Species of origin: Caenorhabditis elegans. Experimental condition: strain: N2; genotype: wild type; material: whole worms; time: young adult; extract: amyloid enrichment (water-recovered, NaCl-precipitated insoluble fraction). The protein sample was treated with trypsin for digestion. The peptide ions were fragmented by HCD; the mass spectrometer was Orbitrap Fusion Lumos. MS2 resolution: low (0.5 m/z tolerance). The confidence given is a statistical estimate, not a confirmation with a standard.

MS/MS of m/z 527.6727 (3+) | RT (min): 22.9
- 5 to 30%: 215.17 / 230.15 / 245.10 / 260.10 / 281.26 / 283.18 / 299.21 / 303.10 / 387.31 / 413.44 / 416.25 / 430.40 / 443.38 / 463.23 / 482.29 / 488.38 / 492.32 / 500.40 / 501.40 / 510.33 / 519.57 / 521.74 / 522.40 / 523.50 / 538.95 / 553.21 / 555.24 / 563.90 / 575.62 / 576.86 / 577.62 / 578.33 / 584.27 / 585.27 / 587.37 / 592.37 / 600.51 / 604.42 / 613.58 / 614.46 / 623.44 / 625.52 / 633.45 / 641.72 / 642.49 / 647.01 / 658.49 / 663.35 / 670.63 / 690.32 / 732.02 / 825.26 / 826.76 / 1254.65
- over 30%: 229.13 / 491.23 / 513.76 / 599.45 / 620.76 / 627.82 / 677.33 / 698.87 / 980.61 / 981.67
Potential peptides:
1. GK(carb)IMKPGKVVLVLR, 50%
2. GKIMK(carb)PGKVVLVLR, 40%
The doubt is over which residue is modified.
Protein: Large ribosomal subunit protein eL27 (rpl-27, P91914)
Species: Caenorhabditis elegans
Observed mass: 1579.996 Da
Ion assignments, taking the likeliest candidate: 229.13 is b_2+ | 387.31 is y_3+ | 491.23 is y_9++ | 500.40 is y_4+ | 501.40 is y_4+ 13C | 521.74 is parent-H2O+++ | 555.24 is y_10++ | 584.27 is b_5-NH3+ | 599.45 is y_5+ | 600.51 is y_5+ 13C | 620.76 is y_11++ | 677.33 is y_12++ | 826.76 is y_7+ | 980.61 is y_9+